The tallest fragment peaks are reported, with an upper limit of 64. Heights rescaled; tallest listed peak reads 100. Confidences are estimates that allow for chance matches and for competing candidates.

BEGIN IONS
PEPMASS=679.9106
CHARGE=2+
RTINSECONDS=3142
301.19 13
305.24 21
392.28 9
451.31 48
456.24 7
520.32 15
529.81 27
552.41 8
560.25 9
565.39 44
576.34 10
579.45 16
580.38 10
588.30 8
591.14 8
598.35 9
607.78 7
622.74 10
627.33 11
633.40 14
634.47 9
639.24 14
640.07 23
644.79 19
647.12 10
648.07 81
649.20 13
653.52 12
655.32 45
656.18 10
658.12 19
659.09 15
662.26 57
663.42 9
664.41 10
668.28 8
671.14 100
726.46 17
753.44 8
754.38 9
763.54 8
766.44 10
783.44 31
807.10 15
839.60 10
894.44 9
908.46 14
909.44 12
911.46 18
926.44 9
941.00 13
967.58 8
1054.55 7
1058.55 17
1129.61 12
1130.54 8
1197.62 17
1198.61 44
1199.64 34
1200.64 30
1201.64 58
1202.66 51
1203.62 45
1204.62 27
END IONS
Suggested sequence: (+304.21)-SQLSSTK(+304.21), probability 98%
Elemental formula: C46[13C]14H105N11[15N]4O19 | Intensity explained: 20% | Measured neutral mass: 1357.807 Da | Stretches of unproven order: none
Ion assignments: y1 (451.31), y2 (552.41), y3 (639.24), y4 (726.46), y5 (839.60), y6 (967.58), b1 (392.28), b2 (520.32), b3 (633.40), b6 (908.46), parent-H2O 2+ (671.14)

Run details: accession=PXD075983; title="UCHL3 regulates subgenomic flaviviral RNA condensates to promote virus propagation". Species: Homo sapiens. The sample: strain: HEK293; material: streptavidin pulldown of cell lysate; extract: biotinylated proteins (BASU proximity labelling, streptavidin enrichment); mixed conditions: ZIKV sfRNA-BoxB or control RNA motif, Zika virus or mock infection. Protease for the digest: trypsin. The peptide ions were fragmented by CID; the mass spectrometer was Q Exactive HF. Fragment tolerance: 0.5 m/z.